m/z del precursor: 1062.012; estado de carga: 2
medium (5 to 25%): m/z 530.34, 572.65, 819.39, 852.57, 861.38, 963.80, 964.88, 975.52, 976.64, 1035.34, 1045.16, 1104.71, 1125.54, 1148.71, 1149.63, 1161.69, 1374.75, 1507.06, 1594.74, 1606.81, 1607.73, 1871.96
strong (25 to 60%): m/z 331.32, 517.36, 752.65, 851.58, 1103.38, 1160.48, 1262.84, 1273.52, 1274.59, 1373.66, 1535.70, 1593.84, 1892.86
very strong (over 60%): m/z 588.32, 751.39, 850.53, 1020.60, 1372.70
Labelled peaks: 331.32 is y3, 517.36 is y4, 588.32 is y5, 751.39 is y6, 850.53 is y7, 963.80 is y8, 1020.60 is y9, 1148.71 is y10, 1262.84 is y11, 1593.84 is y14, 530.34 is b4, 861.38 is b7, 975.52 is b8, 1160.48 is b10, 1273.52 is b11, 1372.70 is b12, 1535.70 is b13, 1606.81 is b14, 851.58 is y7 M+1, 964.88 is y8 M+1, 1149.63 is y10 M+1, 1274.59 is b11 M+1, 1373.66 is b12 M+1, 1594.74 is y14 M+1, 1607.73 is b14 M+1
First choice: (cam)-VPFESEDNQGIVYAWVGR, 75%

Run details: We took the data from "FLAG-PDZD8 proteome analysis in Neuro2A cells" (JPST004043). Taxonomy: Mus musculus. Conditions of this sample: strain: Neuro2A; material: anti-FLAG immunoprecipitate from whole cell extract; extract: anti-FLAG affinity purification, SDS-PAGE. The digesting enzyme was trypsin. The experiment used LTQ Orbitrap as its mass spectrometer. The fragment scans are low resolution (about ±0.5 m/z).